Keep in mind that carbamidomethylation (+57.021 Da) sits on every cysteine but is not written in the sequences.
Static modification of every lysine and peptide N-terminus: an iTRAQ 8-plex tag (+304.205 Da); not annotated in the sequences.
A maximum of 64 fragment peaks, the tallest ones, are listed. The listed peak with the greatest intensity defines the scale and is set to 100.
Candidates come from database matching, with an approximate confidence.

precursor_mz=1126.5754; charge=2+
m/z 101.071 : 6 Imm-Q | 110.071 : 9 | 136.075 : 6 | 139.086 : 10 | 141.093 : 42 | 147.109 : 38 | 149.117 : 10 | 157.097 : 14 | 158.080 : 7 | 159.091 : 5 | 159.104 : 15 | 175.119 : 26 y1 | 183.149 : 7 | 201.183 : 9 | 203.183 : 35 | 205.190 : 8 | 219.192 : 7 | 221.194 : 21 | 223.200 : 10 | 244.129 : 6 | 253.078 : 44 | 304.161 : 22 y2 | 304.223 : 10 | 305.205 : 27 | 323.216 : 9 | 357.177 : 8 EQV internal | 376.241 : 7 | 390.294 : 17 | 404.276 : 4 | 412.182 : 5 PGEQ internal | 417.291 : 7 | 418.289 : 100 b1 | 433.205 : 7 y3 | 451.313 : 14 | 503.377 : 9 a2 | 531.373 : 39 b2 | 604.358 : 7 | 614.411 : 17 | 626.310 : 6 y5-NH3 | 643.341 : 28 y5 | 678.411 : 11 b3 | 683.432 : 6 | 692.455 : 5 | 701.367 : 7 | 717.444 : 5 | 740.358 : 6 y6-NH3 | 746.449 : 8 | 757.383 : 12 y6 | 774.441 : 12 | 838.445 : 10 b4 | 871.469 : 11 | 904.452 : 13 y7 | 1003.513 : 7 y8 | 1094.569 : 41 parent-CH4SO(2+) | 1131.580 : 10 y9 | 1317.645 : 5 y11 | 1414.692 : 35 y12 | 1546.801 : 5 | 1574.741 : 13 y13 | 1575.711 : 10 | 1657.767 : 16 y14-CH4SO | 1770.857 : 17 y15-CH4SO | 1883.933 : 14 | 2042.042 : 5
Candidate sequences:
1. LLM[+15.9949]CPGEQVFNPIEER	99%
Molecular formula: C91[13C]7H158N25[15N]O30S2 | Calculated monoisotopic mass: 2251.1284 Da | Precursor error: +3.5 ppm | Protein match: Chitin-binding type-2 domain-containing protein (C7M84_001324, A0A3R7MLF6) | Protein's organism: Penaeus vannamei | Observed mass: 2251.136 Da | Specificity: one end was not made by the enzyme

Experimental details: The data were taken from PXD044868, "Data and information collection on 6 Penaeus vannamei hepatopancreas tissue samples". This one is from Penaeus vannamei. Sample conditions: material: hepatopancreas; treatment: white spot syndrome virus infection; time: 12 h post infection. The protein sample was treated with trypsin for digestion. Spectrometer: Q Exactive HF.